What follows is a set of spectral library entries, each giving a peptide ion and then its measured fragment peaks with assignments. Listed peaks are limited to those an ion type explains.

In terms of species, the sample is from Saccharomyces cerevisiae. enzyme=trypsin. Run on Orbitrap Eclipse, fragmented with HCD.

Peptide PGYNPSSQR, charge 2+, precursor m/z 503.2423
{112.087, 2} = immonium R-NH3
{127.086, 8} = a2
{136.076, 18} = immonium Y
{155.081, 32} = b2
{158.092, 2} = y1-NH3
{175.119, 20} = y1
{212.103, 2} = NP internal
{250.118, 1} = YN-CO internal
{278.114, 4} = YN internal
{286.152, 5} = y2-NH3
{287.652, 6} = y5²⁺
{290.151, 3} = a3
{303.178, 3} = y2
{318.145, 20} = b3
{335.136, 3} = GYN internal
{344.671, 1} = y6²⁺
{390.210, 4} = y3
{404.194, 8} = a4
{415.161, 4} = b4-NH3
{432.189, 17} = b4
{477.243, 7} = y4
{494.237, 2} = precursor-H2O²⁺
{494.731, 4} = precursor-NH3²⁺
{556.285, 4} = y5-H2O
{557.269, 6} = y5-NH3
{574.296, 100} = y5
{671.315, 5} = y6-NH3
{688.339, 38} = y6
{851.402, 25} = y7
{890.417, 2} = y8-H2O
{908.424, 60} = y8
P(correct): 99%